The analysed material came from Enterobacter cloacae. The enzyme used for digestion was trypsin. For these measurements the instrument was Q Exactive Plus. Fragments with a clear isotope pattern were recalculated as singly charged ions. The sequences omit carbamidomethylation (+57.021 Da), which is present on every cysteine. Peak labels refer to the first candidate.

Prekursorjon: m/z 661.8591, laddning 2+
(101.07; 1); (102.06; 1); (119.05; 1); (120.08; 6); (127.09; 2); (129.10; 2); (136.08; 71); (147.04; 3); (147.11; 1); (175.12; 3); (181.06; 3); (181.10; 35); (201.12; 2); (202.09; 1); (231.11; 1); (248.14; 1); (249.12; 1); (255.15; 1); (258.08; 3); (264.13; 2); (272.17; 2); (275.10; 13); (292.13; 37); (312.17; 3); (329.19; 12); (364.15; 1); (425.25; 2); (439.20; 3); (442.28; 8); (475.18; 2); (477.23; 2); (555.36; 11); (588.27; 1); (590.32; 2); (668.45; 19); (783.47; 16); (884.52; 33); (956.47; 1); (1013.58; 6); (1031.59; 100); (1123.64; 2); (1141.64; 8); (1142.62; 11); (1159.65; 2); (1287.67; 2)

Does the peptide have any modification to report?
No, there is none to report.

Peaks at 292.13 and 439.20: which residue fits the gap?
The distance between the peaks is 147.07, which fits the residue mass of phenylalanine (F), 147.07.

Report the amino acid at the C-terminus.
R = arginine.

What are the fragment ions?
Imm-Q	101.07
Imm-F	120.08
Imm-Y	136.08
y1	175.12
internal FT-H2O	231.11
internal FT	249.12
y2-NH3	255.15
a2	264.13
y2	272.17
b2-NH3	275.10
b2	292.13
y3-NH3	312.17
y3	329.19
internal FTD	364.15
y4-NH3	425.25
b3	439.20
y4	442.28
internal FTDI	477.23
y5	555.36
y6	668.45
y7	783.47
y8	884.52
y9-H2O	1013.58
y9	1031.59
y10-H2O	1141.64
y10-NH3	1142.62
y10	1159.65

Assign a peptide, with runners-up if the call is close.
1) YQFTDILLGPR (prob. 0.99)

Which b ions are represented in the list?
b2 and b3.